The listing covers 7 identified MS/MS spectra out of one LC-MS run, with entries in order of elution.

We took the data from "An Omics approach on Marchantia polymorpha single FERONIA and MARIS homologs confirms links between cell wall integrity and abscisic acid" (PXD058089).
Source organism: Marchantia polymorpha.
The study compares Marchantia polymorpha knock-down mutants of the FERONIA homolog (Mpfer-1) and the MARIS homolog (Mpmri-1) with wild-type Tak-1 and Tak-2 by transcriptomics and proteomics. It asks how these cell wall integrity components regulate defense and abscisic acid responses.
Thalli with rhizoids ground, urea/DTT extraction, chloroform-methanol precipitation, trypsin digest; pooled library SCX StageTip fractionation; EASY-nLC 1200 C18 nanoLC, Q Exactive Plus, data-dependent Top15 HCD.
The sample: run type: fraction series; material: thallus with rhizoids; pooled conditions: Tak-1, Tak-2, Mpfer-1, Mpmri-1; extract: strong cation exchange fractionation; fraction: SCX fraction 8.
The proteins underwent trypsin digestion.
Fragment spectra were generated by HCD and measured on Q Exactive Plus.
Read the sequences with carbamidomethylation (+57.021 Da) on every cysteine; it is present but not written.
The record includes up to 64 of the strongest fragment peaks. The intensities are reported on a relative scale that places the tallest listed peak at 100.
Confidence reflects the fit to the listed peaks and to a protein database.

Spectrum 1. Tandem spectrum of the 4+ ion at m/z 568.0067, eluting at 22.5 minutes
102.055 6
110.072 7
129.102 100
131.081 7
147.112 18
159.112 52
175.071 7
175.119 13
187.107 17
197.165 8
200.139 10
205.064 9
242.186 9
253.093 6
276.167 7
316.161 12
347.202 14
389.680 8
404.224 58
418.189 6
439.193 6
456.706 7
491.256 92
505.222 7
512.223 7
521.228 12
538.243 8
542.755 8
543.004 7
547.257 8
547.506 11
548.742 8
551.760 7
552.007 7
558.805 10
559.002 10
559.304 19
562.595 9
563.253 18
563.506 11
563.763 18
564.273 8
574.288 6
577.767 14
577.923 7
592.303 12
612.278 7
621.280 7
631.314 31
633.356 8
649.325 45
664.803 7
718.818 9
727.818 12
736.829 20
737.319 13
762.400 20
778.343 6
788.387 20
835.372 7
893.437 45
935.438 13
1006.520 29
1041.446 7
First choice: SVDHEKSEELSSSGM[Oxidation]GTSGATR with an M+1 precursor, probability 99%
Modifications: oxidation on M15
Chemical formula: C88H146N28O40S
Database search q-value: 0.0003
Ions assigned:
102.055 6 Imm-E
110.072 7 Imm-H
129.102 100 n/a
131.081 7 n/a
147.112 18 n/a
159.112 52 a2
175.071 7 SS internal
175.119 13 y1
187.107 17 b2
197.165 8 n/a
200.139 10 n/a
205.064 9 GM[Oxidation] internal
242.186 9 n/a
253.093 6 DH internal
276.167 7 y2
316.161 12 y7-H2O^2+
347.202 14 y3
389.680 8 y8-H2O^2+
404.224 58 y4
418.189 6 y9-H2O^2+
439.193 6 b4
456.706 7 b8^2+
491.256 92 y5
505.222 7 y11-H2O^2+
512.223 7 b9-H2O^2+
521.228 12 b9^2+
538.243 8 n/a
542.755 8 n/a
543.004 7 n/a
547.257 8 n/a
547.506 11 n/a
548.742 8 y12-H2O^2+
551.760 7 n/a
552.007 7 n/a
558.805 10 n/a
559.002 10 n/a
559.304 19 n/a
562.595 9 n/a
563.253 18 prec-H2O^4+
563.506 11 prec-H2O^4+ isotope
563.763 18 n/a
564.273 8 n/a
574.288 6 y6-H2O
577.767 14 b10^2+
577.923 7 n/a
592.303 12 y6
612.278 7 b11-H2O^2+
621.280 7 b11^2+
631.314 31 y7-H2O
633.356 8 n/a
649.325 45 y7
664.803 7 b12^2+
718.818 9 n/a
727.818 12 b14-H2O^2+
736.829 20 b14^2+
737.319 13 n/a
762.400 20 n/a
778.343 6 y8-H2O
788.387 20 n/a
835.372 7 y9-H2O
893.437 45 n/a
935.438 13 n/a
1006.520 29 n/a
1041.446 7 b9

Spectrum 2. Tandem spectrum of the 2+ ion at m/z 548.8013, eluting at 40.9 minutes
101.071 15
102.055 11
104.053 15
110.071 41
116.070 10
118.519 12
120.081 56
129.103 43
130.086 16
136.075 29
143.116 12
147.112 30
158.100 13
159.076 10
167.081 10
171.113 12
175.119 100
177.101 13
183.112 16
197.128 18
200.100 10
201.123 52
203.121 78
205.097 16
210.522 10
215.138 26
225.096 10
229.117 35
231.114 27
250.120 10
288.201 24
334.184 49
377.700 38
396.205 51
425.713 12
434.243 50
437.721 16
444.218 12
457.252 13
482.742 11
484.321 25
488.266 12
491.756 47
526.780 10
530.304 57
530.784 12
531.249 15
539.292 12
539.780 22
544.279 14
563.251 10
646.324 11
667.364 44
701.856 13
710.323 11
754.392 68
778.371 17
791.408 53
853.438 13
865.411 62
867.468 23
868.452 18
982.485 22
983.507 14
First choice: LDLSHNQLR with an M+1 precursor, probability 99%
Modifications: none
Chemical formula: C46H78N16O15
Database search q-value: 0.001
Ions assigned:
101.071 15 Imm-Q
102.055 11 n/a
104.053 15 n/a
110.071 41 Imm-H
116.070 10 n/a
118.519 12 n/a
120.081 56 n/a
129.103 43 n/a
130.086 16 n/a
136.075 29 n/a
143.116 12 n/a
147.112 30 n/a
158.100 13 n/a
159.076 10 n/a
167.081 10 n/a
171.113 12 n/a
175.119 100 y1
177.101 13 n/a
183.112 16 n/a
197.128 18 n/a
200.100 10 n/a
201.123 52 a2
203.121 78 n/a
205.097 16 n/a
210.522 10 n/a
215.138 26 n/a
225.096 10 SH internal
229.117 35 b2
231.114 27 n/a
250.120 10 n/a
288.201 24 y2
334.184 49 y5^2+
377.700 38 y6^2+
396.205 51 n/a
425.713 12 n/a
434.243 50 y7^2+
437.721 16 n/a
444.218 12 n/a
457.252 13 n/a
482.742 11 n/a
484.321 25 n/a
488.266 12 n/a
491.756 47 y8^2+
526.780 10 n/a
530.304 57 y4
530.784 12 n/a
531.249 15 n/a
539.292 12 prec-H2O^2+
539.780 22 prec-NH3^2+
544.279 14 n/a
563.251 10 n/a
646.324 11 n/a
667.364 44 y5
701.856 13 n/a
710.323 11 n/a
754.392 68 y6
778.371 17 n/a
791.408 53 n/a
853.438 13 n/a
865.411 62 n/a
867.468 23 y7
868.452 18 n/a
982.485 22 n/a
983.507 14 n/a

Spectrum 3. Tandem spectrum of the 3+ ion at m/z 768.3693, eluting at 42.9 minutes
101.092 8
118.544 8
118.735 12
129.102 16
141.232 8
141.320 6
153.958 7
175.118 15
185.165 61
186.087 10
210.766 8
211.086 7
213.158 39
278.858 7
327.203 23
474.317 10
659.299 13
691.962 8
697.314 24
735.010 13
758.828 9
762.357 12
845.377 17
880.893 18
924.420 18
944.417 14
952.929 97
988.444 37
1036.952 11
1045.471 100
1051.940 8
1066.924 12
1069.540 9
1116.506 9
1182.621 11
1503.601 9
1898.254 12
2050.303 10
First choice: VLNAGSASTHEEEEETSSLRR with an M+1 precursor, probability 90%
Modifications: none
Chemical formula: C92H152N30O39
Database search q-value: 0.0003
Ions assigned:
101.092 8 n/a
118.544 8 n/a
118.735 12 n/a
129.102 16 n/a
141.232 8 n/a
141.320 6 n/a
153.958 7 n/a
175.118 15 y1
185.165 61 a2
186.087 10 NA internal
210.766 8 n/a
211.086 7 n/a
213.158 39 b2
278.858 7 n/a
327.203 23 b3
474.317 10 n/a
659.299 13 y18^3+
691.962 8 n/a
697.314 24 y19^3+
735.010 13 y20^3+
758.828 9 n/a
762.357 12 prec-NH3^3+
845.377 17 y14^2+
880.893 18 y15^2+
924.420 18 y16^2+
944.417 14 y17-NH3^2+
952.929 97 y17^2+
988.444 37 y18^2+
1036.952 11 y19-NH3^2+
1045.471 100 y19^2+
1051.940 8 n/a
1066.924 12 n/a
1069.540 9 n/a
1116.506 9 n/a
1182.621 11 n/a
1503.601 9 n/a
1898.254 12 n/a
2050.303 10 n/a

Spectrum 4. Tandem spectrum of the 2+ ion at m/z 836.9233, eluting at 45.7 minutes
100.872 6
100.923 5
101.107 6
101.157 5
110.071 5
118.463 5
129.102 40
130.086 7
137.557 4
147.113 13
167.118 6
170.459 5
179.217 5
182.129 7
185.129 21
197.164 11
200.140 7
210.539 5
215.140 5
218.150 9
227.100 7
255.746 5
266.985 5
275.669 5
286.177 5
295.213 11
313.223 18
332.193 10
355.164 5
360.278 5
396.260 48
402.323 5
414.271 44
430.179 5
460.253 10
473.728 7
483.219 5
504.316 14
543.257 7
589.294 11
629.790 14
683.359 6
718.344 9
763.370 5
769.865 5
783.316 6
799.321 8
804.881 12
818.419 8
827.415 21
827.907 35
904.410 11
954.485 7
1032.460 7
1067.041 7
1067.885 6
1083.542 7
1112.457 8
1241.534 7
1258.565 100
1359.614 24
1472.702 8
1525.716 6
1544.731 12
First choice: KALTPEQWEEQNAK with an M+1 precursor, probability 99%
Modifications: none
Chemical formula: C73H114N20O25
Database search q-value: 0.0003
Ions assigned:
100.872 6 n/a
100.923 5 n/a
101.107 6 a1
101.157 5 n/a
110.071 5 n/a
118.463 5 n/a
129.102 40 y1-H2O
130.086 7 y1-NH3
137.557 4 n/a
147.113 13 y1
167.118 6 n/a
170.459 5 n/a
179.217 5 n/a
182.129 7 b2-H2O
185.129 21 AL internal
197.164 11 n/a
200.140 7 b2
210.539 5 n/a
215.140 5 LT internal
218.150 9 y2
227.100 7 PE internal
255.746 5 n/a
266.985 5 n/a
275.669 5 n/a
286.177 5 ALT internal
295.213 11 b3-H2O
313.223 18 b3
332.193 10 y3
355.164 5 n/a
360.278 5 n/a
396.260 48 b4-H2O
402.323 5 n/a
414.271 44 b4
430.179 5 n/a
460.253 10 y4
473.728 7 n/a
483.219 5 n/a
504.316 14 n/a
543.257 7 n/a
589.294 11 y5
629.790 14 y10^2+
683.359 6 n/a
718.344 9 y6
763.370 5 b13^2+
769.865 5 n/a
783.316 6 n/a
799.321 8 PEQWEE internal
804.881 12 n/a
818.419 8 n/a
827.415 21 prec-H2O^2+
827.907 35 prec-NH3^2+
904.410 11 y7
954.485 7 n/a
1032.460 7 y8
1067.041 7 n/a
1067.885 6 n/a
1083.542 7 b9
1112.457 8 n/a
1241.534 7 y10-NH3
1258.565 100 y10
1359.614 24 y11
1472.702 8 y12
1525.716 6 b13
1544.731 12 n/a

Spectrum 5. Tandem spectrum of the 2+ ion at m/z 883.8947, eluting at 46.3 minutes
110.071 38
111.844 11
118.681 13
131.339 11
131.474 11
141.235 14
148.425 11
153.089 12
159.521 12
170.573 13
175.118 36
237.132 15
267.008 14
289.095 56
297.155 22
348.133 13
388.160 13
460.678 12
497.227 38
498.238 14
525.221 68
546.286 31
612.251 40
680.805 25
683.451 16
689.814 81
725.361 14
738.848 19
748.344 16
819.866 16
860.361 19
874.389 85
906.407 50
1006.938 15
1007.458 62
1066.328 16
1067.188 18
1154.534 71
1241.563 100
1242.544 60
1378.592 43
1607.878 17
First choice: AGCVHSFTGTSDELER with an M+1 precursor, probability 99%
Modifications: only the fixed ones
Chemical formula: C72H112N22O28S
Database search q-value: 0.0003
Ions assigned:
110.071 38 Imm-H
111.844 11 n/a
118.681 13 n/a
131.339 11 n/a
131.474 11 n/a
141.235 14 n/a
148.425 11 n/a
153.089 12 n/a
159.521 12 n/a
170.573 13 n/a
175.118 36 y1
237.132 15 VH internal
267.008 14 n/a
289.095 56 b3
297.155 22 n/a
348.133 13 n/a
388.160 13 b4
460.678 12 n/a
497.227 38 a5
498.238 14 n/a
525.221 68 b5
546.286 31 y4
612.251 40 b6
680.805 25 y12-H2O^2+
683.451 16 n/a
689.814 81 y12^2+
725.361 14 n/a
738.848 19 n/a
748.344 16 y6
819.866 16 n/a
860.361 19 b8
874.389 85 prec-H2O^2+
906.407 50 y8
1006.938 15 n/a
1007.458 62 y9
1066.328 16 n/a
1067.188 18 n/a
1154.534 71 y10
1241.563 100 y11
1242.544 60 n/a
1378.592 43 n/a
1607.878 17 n/a

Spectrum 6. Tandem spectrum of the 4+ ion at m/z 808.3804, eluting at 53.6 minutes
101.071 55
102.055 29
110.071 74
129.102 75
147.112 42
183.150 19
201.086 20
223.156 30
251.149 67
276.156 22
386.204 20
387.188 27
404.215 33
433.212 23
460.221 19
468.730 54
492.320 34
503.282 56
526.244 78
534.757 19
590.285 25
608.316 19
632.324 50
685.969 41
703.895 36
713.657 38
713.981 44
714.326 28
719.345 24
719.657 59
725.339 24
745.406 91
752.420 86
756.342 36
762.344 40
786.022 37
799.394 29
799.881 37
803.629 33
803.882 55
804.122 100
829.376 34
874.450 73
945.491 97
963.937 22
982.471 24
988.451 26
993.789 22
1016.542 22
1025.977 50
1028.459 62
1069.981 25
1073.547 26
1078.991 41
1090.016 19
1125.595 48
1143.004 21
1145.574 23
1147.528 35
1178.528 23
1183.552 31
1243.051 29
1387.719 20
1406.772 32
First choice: HLNKDQEADQSNFRDQETQAELEVQEK with an M+1 precursor, probability 99%
Modifications: none
Chemical formula: C133H209N41O53
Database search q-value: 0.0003
Ions assigned:
101.071 55 Imm-Q
102.055 29 Imm-E
110.071 74 Imm-H
129.102 75 y1-H2O
147.112 42 y1
183.150 19 n/a
201.086 20 EA internal
223.156 30 a2
251.149 67 b2
276.156 22 y2
386.204 20 y3-H2O
387.188 27 y3-NH3
404.215 33 y3
433.212 23 b7^2+
460.221 19 b8-NH3^2+
468.730 54 b8^2+
492.320 34 n/a
503.282 56 y4
526.244 78 b9^2+
534.757 19 n/a
590.285 25 n/a
608.316 19 b5
632.324 50 y5
685.969 41 b17^3+
703.895 36 n/a
713.657 38 n/a
713.981 44 n/a
714.326 28 n/a
719.345 24 b6-NH3
719.657 59 b18^3+
725.339 24 n/a
745.406 91 y6
752.420 86 n/a
756.342 36 n/a
762.344 40 b19^3+
786.022 37 b20^3+
799.394 29 n/a
799.881 37 n/a
803.629 33 prec-H2O^4+
803.882 55 prec-H2O^4+ isotope
804.122 100 n/a
829.376 34 n/a
874.450 73 y7
945.491 97 y8
963.937 22 b16^2+
982.471 24 y16^2+
988.451 26 n/a
993.789 22 y25^3+
1016.542 22 n/a
1025.977 50 y17^2+
1028.459 62 b17^2+
1069.981 25 b18-H2O^2+
1073.547 26 y9
1078.991 41 b18^2+
1090.016 19 y18^2+
1125.595 48 n/a
1143.004 21 b19^2+
1145.574 23 n/a
1147.528 35 y19^2+
1178.528 23 b20^2+
1183.552 31 n/a
1243.051 29 b21^2+
1387.719 20 n/a
1406.772 32 n/a

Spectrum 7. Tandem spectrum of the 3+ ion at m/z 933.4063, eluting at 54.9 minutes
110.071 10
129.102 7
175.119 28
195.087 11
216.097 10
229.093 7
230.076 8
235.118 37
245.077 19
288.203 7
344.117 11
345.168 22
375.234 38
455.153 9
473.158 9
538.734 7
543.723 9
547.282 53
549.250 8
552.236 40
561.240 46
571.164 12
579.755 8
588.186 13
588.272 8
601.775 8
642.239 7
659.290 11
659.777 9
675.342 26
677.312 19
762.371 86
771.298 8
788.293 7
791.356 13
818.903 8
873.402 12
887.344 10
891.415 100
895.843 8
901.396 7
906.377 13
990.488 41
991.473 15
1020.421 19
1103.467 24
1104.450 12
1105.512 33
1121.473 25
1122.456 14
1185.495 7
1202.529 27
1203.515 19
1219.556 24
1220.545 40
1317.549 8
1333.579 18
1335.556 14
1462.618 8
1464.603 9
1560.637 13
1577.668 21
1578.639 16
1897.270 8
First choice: HPQWQNDNTVDENNDVESQGDSLR with an M+1 precursor, probability 99%
Modifications: none
Chemical formula: C113H169N37O47
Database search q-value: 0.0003
Ions assigned:
110.071 10 Imm-H
129.102 7 n/a
175.119 28 y1
195.087 11 n/a
216.097 10 NT internal
229.093 7 NN internal
230.076 8 ND internal
235.118 37 b2
245.077 19 DE internal
288.203 7 y2
344.117 11 NDN internal
345.168 22 b3-H2O
375.234 38 y3
455.153 9 n/a
473.158 9 DENN internal
538.734 7 n/a
543.723 9 n/a
547.282 53 y5
549.250 8 b4
552.236 40 b9-H2O^2+
561.240 46 b9^2+
571.164 12 n/a
579.755 8 n/a
588.186 13 n/a
588.272 8 n/a
601.775 8 b10-H2O^2+
642.239 7 n/a
659.290 11 b11-H2O^2+
659.777 9 b11-NH3^2+
675.342 26 y6
677.312 19 b5
762.371 86 y7
771.298 8 n/a
788.293 7 n/a
791.356 13 b6
818.903 8 n/a
873.402 12 y8-H2O
887.344 10 n/a
891.415 100 y8
895.843 8 b15-NH3^2+
901.396 7 n/a
906.377 13 b7
990.488 41 y9
991.473 15 n/a
1020.421 19 b8
1103.467 24 b9-H2O
1104.450 12 b9-NH3
1105.512 33 y10
1121.473 25 b9
1122.456 14 n/a
1185.495 7 n/a
1202.529 27 b10-H2O
1203.515 19 b10-NH3
1219.556 24 y11
1220.545 40 b10
1317.549 8 b11-H2O
1333.579 18 y12
1335.556 14 b11
1462.618 8 y13
1464.603 9 b12
1560.637 13 b13-H2O
1577.668 21 y14
1578.639 16 b13
1897.270 8 n/a